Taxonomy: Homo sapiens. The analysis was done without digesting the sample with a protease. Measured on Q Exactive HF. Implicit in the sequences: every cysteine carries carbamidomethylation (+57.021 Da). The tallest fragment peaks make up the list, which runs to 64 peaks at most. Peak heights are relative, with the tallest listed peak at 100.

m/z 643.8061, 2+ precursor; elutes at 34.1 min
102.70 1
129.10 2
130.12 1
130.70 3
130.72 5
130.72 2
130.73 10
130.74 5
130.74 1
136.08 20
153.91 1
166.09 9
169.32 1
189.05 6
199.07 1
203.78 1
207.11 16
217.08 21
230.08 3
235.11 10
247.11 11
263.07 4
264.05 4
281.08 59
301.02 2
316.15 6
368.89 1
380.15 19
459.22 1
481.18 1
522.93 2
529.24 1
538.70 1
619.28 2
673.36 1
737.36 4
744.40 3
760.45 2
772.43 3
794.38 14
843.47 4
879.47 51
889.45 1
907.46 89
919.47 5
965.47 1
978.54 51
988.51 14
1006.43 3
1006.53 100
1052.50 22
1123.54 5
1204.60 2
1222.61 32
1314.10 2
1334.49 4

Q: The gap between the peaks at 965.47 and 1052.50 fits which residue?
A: Gap of 87.03 observed, consistent with residue mass 87.03 for serine (S).

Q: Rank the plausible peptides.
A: YASGRTTGIVM(+15.99)D
Certainty: confident
Alternatives: none in contention

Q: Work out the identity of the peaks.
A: [(136.08, "immonium Y"), (207.11, "a2"), (217.08, "y2-CH4SO"), (235.11, "b2"), (247.11, "internal-VM(+15.99)"), (263.07, "y2-H2O"), (281.08, "y2"), (316.15, "y3-CH4SO"), (380.15, "y3"), (619.28, "b6-NH3"), (737.36, "b7"), (794.38, "b8"), (879.47, "a9"), (889.45, "b9-H2O"), (907.46, "b9"), (965.47, "y9"), (978.54, "a10"), (988.51, "y10-CH4SO"), (1006.53, "b10"), (1052.50, "y10"), (1123.54, "y11")]

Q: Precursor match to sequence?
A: +0.3 ppm, based on a calculated m/z of 643.8059.

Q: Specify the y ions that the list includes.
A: y2, y3, y9, y10 and y11.

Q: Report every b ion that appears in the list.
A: b2, b7, b8, b9 and b10.